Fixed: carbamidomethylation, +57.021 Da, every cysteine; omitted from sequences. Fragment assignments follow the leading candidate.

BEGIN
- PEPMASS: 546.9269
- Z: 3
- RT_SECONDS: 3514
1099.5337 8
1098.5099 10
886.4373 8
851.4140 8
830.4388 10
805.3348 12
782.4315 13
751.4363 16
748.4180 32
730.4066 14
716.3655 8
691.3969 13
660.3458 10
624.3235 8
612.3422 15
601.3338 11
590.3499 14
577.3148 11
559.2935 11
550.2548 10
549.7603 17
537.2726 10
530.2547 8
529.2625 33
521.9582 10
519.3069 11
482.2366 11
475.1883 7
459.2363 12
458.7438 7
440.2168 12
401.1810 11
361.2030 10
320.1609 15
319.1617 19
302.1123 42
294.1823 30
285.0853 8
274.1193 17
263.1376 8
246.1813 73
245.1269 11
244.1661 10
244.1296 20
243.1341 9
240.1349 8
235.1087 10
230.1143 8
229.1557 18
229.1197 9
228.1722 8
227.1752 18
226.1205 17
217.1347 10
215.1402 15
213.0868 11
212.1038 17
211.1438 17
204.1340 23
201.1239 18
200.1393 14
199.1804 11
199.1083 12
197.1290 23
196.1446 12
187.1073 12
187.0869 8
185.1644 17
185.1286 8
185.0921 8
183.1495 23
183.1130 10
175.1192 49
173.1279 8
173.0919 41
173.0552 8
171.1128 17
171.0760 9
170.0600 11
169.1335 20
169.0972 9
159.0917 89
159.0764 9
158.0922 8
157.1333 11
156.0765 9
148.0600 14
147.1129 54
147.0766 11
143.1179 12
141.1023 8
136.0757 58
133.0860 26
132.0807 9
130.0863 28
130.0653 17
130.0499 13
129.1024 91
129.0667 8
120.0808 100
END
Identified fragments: 147.1129 [y1], 294.1823 [y2], 886.4373 [y7], 1098.5099 [y9], 549.7603 [y9++], 199.1083 [b2], 129.1024 [y1-H2O], 130.0863 [y1-NH3], 171.1128 [a2], 120.0808 [imm. F]
Best match: TPNLDPDFDKSDFK 0.90
Mods: none | Elemental formula: C73H107N17O26 | Calculated mass: 1637.7573 Da | Precursor mass error: +0.9 ppm | Intensity explained: 21% | Protein: Protein-serine/threonine kinase (PDK2, A0ABP0BPM9) | Position in protein: 382-395 | Order taken from the database: T1-P2, N3-D5, P6-D7, F8-D12

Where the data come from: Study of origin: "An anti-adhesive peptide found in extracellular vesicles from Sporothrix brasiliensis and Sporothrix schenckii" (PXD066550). Species sampled: Sporothrix sp. Digestion was done with trypsin. Setup: Orbitrap Exploris 480, HCD.